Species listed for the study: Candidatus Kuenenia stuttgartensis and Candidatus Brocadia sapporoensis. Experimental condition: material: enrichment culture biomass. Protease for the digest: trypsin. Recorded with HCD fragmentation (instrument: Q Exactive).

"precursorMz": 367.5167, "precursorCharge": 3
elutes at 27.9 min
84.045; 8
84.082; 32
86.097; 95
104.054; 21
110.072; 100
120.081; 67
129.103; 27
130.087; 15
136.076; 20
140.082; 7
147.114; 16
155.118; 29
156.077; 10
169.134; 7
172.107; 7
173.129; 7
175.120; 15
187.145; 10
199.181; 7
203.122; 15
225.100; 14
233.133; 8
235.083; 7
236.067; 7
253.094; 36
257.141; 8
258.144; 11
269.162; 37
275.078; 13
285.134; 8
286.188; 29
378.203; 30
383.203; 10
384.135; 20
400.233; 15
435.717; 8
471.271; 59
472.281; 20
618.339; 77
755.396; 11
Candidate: VMDHFANPR(me)
Confidence: 70%
Precursor neutral mass: 1099.528 Da
Fragment matches:
84.045; 8 <?>
84.082; 32 <?>
86.097; 95 <?>
104.054; 21 <imm. M>
110.072; 100 <imm. H>
120.081; 67 <imm. F>
129.103; 27 <?>
130.087; 15 <?>
136.076; 20 <?>
140.082; 7 <?>
147.114; 16 <?>
155.118; 29 <?>
156.077; 10 <?>
169.134; 7 <?>
172.107; 7 <y1-NH3>
173.129; 7 <?>
175.120; 15 <?>
187.145; 10 <?>
199.181; 7 <?>
203.122; 15 <a2>
225.100; 14 <DH-CO internal>
233.133; 8 <?>
235.083; 7 <?>
236.067; 7 <?>
253.094; 36 <DH internal>
257.141; 8 <HF-CO internal>
258.144; 11 <?>
269.162; 37 <y2-NH3>
275.078; 13 <?>
285.134; 8 <HF internal>
286.188; 29 <y2>
378.203; 30 <y6(2+)>
383.203; 10 <y3-NH3>
384.135; 20 <MDH internal>
400.233; 15 <y3>
435.717; 8 <y7(2+)>
471.271; 59 <y4>
472.281; 20 <?>
618.339; 77 <y5>
755.396; 11 <y6>